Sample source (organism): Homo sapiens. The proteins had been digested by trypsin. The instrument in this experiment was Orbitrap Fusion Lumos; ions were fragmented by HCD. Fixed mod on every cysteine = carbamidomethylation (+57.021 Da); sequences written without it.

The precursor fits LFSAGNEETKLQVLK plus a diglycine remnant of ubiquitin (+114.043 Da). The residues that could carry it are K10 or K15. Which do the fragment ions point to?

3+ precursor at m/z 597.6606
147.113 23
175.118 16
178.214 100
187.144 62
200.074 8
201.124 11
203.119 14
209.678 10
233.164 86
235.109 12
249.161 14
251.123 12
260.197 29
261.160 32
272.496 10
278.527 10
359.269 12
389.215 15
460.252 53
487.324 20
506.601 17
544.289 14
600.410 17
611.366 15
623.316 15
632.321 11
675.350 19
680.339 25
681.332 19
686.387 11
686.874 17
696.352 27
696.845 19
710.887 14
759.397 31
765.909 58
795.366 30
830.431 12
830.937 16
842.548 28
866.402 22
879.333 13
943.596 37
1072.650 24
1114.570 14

The residue carrying it is K10: LFSAGNEETK(gg)LQVLK. Ion(s) y1 at 147.113, y2 at 260.197 and y4 at 487.324: match for K10, no match for K15.

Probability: 0.99
Peak assignments: {"y1": 147.113, "a2": 233.164, "y2": 260.197, "b2": 261.160, "y3": 359.269, "y4": 487.324, "y5": 600.410, "y11^2": 686.874, "y13^2": 765.909, "y14-H2O^2": 830.431, "y14-NH3^2": 830.937, "y6": 842.548, "y7": 943.596, "y8": 1072.650}